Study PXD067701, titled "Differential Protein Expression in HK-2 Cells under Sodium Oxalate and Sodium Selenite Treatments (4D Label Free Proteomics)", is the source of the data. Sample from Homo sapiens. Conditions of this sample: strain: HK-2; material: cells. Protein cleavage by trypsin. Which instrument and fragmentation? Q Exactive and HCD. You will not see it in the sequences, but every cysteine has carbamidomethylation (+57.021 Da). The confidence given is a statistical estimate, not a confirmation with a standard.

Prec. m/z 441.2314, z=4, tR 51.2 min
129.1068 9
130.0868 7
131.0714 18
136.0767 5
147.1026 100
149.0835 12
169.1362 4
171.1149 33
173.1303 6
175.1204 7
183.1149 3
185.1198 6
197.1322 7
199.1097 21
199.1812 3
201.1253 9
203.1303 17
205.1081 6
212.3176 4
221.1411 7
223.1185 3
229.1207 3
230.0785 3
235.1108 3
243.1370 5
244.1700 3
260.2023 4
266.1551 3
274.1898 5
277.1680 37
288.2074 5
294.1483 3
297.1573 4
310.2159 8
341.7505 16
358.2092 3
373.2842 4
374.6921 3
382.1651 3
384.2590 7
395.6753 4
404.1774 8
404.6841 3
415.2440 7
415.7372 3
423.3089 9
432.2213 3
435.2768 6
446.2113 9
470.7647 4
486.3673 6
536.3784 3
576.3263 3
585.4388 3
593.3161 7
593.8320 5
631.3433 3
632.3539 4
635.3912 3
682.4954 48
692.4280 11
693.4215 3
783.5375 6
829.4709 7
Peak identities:
mz,ion
149.0835,b3-H2O++
175.1204,y1
277.1680,y7+++
288.2074,y2
297.1573,b3-H2O
415.2440,y7++
435.2768,y3
446.2113,b4
470.7647,y8-NH3++
593.3161,y10++
635.3912,y5
692.4280,y6
829.4709,y7
Best candidate: KGEMMDLQHGSLFLR, probability 0.80
Observed mass: 1760.896 Da